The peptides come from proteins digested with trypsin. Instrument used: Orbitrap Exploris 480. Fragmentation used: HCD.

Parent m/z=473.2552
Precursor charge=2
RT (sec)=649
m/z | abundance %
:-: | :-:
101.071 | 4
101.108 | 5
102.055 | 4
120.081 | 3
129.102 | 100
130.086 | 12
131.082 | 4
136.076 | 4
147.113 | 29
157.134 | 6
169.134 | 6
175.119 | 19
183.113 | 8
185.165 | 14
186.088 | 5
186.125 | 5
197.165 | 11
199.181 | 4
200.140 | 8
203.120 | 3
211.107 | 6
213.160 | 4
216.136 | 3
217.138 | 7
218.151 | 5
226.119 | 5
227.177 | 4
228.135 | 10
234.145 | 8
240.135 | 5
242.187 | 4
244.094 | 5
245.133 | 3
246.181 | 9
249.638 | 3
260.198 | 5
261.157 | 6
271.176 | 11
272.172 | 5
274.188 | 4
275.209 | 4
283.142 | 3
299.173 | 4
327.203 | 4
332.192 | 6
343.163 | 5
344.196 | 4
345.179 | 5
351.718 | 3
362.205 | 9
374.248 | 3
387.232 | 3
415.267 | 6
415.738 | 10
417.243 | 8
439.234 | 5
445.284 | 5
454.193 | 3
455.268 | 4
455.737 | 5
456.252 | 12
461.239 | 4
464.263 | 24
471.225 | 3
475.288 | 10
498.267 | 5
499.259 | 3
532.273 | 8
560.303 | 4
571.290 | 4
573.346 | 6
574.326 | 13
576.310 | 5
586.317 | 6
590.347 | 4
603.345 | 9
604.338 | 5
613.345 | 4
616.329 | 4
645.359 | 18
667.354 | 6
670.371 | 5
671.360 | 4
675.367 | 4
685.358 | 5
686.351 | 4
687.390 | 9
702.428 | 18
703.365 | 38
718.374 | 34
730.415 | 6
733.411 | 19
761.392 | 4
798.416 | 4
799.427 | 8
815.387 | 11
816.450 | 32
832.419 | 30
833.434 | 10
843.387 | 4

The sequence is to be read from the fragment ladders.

Taking the precursor at m/z 473.2552 with its charge of 2+, we get a neutral mass of 944.496 Da.

y ions: C-terminus first, starting mass water plus a proton (19.018):
y1 147.113: +128.095 = K
y2 234.145: +87.032 = S
y3 362.205: +128.060 = Q
y4 475.288: +113.083 = L/I
y5 603.345: +128.057 = Q
y6 718.374: +115.029 = D
y7 832.419: +114.045 = N
Taking the last y ion from MH+ leaves 113.08 = L/I

Reading the b ions from the N-terminus, with a proton (1.007) as the start:
b2 228.135: +227.128 = maybe A + R, or L/I + N, or Q + V; order not shown
b3 343.163: +115.028 = D
b4 471.225: +128.062 = Q

The matching peptide is LNDQLQSK; 944.493 Da is its calculated mass. Note that the steps do not separate L from I.

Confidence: firm
Marked peaks: y1 = 147.113; y2 = 234.145; y3 = 362.205; y4 = 475.288; y5 = 603.345; y6 = 718.374; y7 = 832.419; b2 = 228.135; b3 = 343.163; b4 = 471.225; y1-H2O = 129.102; y1-NH3 = 130.086; y2-H2O = 216.136; y3-H2O = 344.196; y3-NH3 = 345.179; y5-NH3 = 586.317; y7-NH3 = 815.387; b2-NH3 = 211.107; b4-NH3 = 454.193; a2 = 200.140; immonium Q = 101.071; immonium K = 101.108